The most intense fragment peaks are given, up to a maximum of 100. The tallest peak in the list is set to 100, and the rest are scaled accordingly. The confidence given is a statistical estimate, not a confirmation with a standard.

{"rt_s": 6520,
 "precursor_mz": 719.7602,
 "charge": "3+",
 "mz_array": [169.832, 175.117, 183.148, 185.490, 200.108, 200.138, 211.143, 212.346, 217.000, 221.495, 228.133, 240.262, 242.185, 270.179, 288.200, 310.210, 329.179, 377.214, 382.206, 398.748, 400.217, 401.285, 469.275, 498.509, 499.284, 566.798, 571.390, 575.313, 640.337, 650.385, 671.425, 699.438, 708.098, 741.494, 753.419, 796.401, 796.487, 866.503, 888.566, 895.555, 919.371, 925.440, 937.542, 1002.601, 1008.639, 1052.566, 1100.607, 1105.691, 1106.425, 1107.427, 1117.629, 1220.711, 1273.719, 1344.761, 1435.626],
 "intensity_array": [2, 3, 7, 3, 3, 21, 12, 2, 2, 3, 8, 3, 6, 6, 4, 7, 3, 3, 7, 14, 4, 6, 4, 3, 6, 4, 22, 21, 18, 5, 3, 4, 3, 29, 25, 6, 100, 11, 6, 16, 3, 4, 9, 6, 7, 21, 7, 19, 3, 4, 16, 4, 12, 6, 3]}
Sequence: [+57.0215]-LVNQQLLADPLVPPQLTIK
Conf.: favoured
Explained peaks:
m/z 183.148: internal PL-CO
m/z 211.143: internal PL
m/z 242.185: a2
m/z 270.179: b2
m/z 310.210: internal PLV
m/z 398.748: y7^2
m/z 640.337: b5
m/z 650.385: internal PPQLTI
m/z 699.438: y6
m/z 753.419: b6
m/z 796.487: y7
m/z 866.503: b7
m/z 895.555: y8
m/z 937.542: b8
m/z 1008.639: y9
m/z 1052.566: b9
m/z 1105.691: y10
m/z 1220.711: y11

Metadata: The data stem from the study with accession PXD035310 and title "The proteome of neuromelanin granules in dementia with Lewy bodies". The biological source of the sample is Homo sapiens. Exploratory study of the proteome of neuromelanin granules and the surrounding substantia nigra tissue, isolated by laser microdissection from post-mortem brains of dementia with Lewy bodies cases and healthy controls. Global label-free data-dependent proteomics was validated by targeted parallel reaction monitoring. Proteolysis was carried out with trypsin. The mass spectrometer used was Orbitrap Fusion Lumos, with HCD as the fragmentation method.